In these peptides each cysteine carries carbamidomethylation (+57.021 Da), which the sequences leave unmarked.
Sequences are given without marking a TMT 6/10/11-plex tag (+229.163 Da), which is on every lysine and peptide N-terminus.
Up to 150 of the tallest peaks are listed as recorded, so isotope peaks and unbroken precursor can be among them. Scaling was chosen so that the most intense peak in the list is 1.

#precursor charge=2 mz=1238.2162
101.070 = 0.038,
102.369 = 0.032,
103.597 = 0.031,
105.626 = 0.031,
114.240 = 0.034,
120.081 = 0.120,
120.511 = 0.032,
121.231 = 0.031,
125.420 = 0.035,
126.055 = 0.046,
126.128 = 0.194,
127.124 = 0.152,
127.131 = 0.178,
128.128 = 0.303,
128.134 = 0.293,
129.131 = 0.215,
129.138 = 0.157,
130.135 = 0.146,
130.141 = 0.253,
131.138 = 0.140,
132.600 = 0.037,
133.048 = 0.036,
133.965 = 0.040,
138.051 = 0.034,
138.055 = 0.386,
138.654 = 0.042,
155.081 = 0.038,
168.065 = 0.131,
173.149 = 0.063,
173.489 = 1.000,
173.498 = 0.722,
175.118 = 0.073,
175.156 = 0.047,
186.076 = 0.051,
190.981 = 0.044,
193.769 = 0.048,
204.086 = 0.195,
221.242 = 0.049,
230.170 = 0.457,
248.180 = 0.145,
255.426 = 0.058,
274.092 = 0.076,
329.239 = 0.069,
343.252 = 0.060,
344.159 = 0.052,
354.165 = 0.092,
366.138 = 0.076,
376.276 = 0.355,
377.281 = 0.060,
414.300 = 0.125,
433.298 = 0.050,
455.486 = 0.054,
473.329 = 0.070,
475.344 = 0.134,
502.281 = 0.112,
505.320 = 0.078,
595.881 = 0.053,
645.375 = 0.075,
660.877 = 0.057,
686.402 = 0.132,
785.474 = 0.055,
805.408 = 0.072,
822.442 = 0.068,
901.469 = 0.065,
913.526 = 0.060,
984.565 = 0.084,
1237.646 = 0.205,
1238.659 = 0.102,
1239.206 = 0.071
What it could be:
1. SGQLAVQALEQFATVVEVK (prob. 90%)
Mods: only the fixed ones; Explained intensity: 42%; Cleavages seen: 7 of 18; Protein: Very long-chain specific acyl-CoA dehydrogenase, mitochondrial (ACADVL, A0A0B8RTA8); Residues: 529-547; Protein's organism: Sus scrofa; Observed mass: 2474.418 Da
Ion assignments: 376.276 (y1); 475.344 (y2); 502.281 (b3); 686.402 (b5); 785.474 (b6); 913.526 (b7); 984.565 (b8); 101.070 (immonium Q); 120.081 (immonium F); 230.170 (tag ion); 126.128 (tag reporter); 127.124 (tag reporter); 127.131 (tag reporter); 128.128 (tag reporter); 128.134 (tag reporter); 129.131 (tag reporter); 129.138 (tag reporter); 130.135 (tag reporter); 130.141 (tag reporter); 131.138 (tag reporter); 377.281 (y1 M+1)

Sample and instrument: The sample was taken from Sus scrofa domesticus. The protease used was trypsin. Mass spectrometer: Orbitrap Fusion. Fragmentation method: HCD.